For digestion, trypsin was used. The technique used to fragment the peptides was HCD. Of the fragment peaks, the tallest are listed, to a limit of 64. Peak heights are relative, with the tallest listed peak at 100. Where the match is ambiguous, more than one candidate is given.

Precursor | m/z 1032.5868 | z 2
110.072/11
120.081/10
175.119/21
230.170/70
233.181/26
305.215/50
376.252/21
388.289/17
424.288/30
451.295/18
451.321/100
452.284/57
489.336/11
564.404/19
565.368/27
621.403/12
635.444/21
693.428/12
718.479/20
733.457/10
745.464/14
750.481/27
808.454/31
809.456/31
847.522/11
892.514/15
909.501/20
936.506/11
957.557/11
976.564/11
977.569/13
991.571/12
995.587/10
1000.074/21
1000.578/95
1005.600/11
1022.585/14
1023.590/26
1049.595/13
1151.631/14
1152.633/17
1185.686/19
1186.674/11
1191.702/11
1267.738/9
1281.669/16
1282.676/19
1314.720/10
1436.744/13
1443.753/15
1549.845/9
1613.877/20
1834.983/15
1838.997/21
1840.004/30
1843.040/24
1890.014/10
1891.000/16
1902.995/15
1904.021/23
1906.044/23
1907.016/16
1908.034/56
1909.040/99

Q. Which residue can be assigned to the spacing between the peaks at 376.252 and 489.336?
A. The step is 113.084; leucine or isoleucine (L/I) has residue mass 113.084 and matches it.

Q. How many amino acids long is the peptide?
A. Its length is 12 residues.

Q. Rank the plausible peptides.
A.
#1 [TMTpro]-ALQQFLYVQM[Oxidation]AK[TMTpro]: high, 90%

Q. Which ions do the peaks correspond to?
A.
y1 451.32
b1 376.25
b2 489.34
b4 745.46
b5 892.51
b6 1005.60
b8 1267.74
b11 1613.88
y4-CH4SO 733.46
y6-CH4SO 995.59
b7-NH3 1151.63
precursor-H2O++ 1023.59
F immonium 120.08
whole tag 305.22
b7-NH3 iso1 1152.63

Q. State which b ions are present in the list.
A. b1, b2, b4, b5, b6, b8 and b11.